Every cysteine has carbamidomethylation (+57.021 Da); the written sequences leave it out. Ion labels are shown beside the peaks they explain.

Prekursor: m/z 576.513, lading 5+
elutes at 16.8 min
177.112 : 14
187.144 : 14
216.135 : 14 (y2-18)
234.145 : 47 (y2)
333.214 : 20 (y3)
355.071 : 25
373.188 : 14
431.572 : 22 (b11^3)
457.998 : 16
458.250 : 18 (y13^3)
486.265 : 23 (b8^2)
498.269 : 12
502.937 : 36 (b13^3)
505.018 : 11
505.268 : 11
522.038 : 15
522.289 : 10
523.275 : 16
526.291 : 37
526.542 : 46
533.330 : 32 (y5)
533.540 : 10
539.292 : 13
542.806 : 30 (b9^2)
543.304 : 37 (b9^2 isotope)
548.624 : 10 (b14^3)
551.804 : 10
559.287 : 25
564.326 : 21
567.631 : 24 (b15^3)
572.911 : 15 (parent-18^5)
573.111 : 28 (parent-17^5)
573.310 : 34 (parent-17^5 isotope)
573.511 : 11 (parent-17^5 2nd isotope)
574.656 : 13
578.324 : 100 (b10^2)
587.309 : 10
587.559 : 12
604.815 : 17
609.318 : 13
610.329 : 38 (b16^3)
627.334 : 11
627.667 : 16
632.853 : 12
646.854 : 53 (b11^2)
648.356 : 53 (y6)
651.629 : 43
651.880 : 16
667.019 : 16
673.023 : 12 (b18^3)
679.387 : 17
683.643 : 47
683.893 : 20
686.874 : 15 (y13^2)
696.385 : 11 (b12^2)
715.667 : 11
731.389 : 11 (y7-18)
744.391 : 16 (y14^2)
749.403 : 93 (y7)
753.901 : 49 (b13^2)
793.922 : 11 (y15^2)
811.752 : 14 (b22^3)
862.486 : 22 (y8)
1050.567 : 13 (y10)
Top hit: RNIRNMSVIAHVDHGKSTLTDSLVSK
Match confidence: firm, 99%
Elemental formula: C121H208N40O39S
Calculated mass: 2877.5243 Da
Taxon: Drosophila melanogaster
Stretches of unproven order: R1-V8, S17-T18, S25-K26

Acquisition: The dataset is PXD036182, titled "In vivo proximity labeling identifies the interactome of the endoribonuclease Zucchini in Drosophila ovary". Sample source (organism): Drosophila melanogaster. Sample conditions: material: ovary; genotype: transgenic Zucchini-TurboID; treatment: bait: Zucchini-TurboID; extract: streptavidin-enriched biotinylated peptides. Proteolysis was carried out with trypsin. The measurements used Orbitrap Eclipse as the mass spectrometer and HCD for fragmentation.